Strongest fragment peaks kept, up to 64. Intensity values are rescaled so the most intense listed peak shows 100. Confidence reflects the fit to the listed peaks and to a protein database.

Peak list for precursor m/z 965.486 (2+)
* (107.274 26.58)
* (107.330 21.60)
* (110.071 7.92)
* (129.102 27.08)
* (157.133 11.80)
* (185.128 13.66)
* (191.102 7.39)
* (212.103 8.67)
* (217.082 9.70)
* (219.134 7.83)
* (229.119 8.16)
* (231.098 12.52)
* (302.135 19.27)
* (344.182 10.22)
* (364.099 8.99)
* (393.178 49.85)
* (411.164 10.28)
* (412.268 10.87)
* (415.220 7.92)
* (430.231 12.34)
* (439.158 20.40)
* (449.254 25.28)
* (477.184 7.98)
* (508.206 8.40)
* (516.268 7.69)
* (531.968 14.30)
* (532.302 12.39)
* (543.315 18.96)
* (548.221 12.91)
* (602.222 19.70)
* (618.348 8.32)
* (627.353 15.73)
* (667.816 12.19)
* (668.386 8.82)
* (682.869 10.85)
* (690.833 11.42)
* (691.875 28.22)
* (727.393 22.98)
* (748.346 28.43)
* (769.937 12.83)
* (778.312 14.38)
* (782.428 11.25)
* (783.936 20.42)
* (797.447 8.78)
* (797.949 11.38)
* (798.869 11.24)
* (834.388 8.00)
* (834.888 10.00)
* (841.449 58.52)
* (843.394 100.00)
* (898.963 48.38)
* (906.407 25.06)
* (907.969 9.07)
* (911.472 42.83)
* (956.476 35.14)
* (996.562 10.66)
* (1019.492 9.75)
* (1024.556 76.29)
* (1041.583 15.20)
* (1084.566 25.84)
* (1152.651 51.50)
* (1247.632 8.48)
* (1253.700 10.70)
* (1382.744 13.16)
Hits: {"ALARQGANEIKTEALDDD": "99%"}
Mods: none
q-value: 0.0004
From protein: Homeobox-containing protein 1 (Hmbox1, Q8BJA3)
Residues: 402-419
Protein's organism: Mus musculus
Neutral mass: 1928.957 Da
Order taken from the database: A1-L2, A3-R4, Q5-A7
Fragment assignments:
1024.556 b10
841.449 b16++
1152.651 b11
898.963 b17++
911.472 b9
956.476 parent-H2O++
691.875 b13++
906.407 y8
727.393 b14++
783.936 b15++
302.135 TEA internal
627.353 b12++
778.312 y7
185.128 b2
1382.744 b13
548.221 y5
231.098 TE internal
430.231 KTEA internal
157.133 a2
782.428 b8
412.268 b4
682.869 b13-H2O++
1253.700 b12
996.562 a10
1019.492 y9
364.099 y3
668.386 b7
618.348 b12-H2O++
229.119 LD internal
477.184 y4
415.220 TEAL internal

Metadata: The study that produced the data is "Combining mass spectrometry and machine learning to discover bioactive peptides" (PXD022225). Derived from Mus musculus. Experimental condition: material: brain; strain: C57BL/KS; genotype: Lepr db/+; health: lean control; time: age 15 weeks. Enzyme field: none; sample not digested. These are HCD spectra.